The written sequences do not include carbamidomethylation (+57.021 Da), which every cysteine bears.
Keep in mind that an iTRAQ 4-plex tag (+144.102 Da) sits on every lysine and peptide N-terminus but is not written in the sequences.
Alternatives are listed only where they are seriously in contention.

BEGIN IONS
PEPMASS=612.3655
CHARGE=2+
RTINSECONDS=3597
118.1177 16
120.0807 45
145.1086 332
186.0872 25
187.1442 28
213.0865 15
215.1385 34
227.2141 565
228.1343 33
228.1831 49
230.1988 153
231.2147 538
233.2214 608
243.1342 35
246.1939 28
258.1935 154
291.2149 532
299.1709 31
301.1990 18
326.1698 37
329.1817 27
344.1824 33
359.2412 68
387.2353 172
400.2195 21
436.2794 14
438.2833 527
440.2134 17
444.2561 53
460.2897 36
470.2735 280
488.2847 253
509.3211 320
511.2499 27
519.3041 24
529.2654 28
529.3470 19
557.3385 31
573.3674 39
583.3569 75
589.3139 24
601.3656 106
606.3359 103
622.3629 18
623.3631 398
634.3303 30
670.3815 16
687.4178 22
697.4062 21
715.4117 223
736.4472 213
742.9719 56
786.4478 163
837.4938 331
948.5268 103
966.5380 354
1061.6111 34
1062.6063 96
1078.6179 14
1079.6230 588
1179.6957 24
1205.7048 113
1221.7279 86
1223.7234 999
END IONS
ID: LETLNAFK (near certain)
Chemical formula: C51[13C]6H94N12[15N]2O15; Precursor error: -0.1 ppm; Bonds covered: 7 of 7; Measured neutral mass: 1222.716 Da; Residues whose order the peaks leave open: none
Annotated peaks: Imm-F at 120.08; tag ion at 145.11; int(NA) at 186.09; int(TL-28) at 187.14; int(TL) at 215.14; int(LN) at 228.13; a1 at 230.20; b1 at 258.19; y1 at 291.21; int(LNA) at 299.17; int(ETL-18) at 326.17; int(TLN) at 329.18; int(ETL) at 344.18; a2 at 359.24; b2 at 387.24; int(TLNA) at 400.22; y2 at 438.28; a3 at 460.29; b3-18 at 470.27; b3 at 488.28; y3 at 509.32; b4-18 at 583.36; b4 at 601.37; y4-17 at 606.34; y4 at 623.36; a5 at 687.42; b5-18 at 697.41; b5 at 715.41; y5 at 736.45; b6 at 786.45; y6 at 837.49; y7-18 at 948.53; y7 at 966.54; prec at 1223.72

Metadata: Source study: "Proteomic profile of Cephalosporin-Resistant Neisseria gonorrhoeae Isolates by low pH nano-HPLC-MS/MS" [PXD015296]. In terms of species, the sample is from Neisseria gonorrhoeae. Sample details: material: cells; medium: GC agar; time: 20 h growth; extract: whole-cell lysate, tryptic peptides; itraq channels: reference strain ATCC 49226 (114) and three cephalosporin-resistant clinical isolates (115, 116, 117). The digesting enzyme was trypsin. Data acquired on Q Exactive.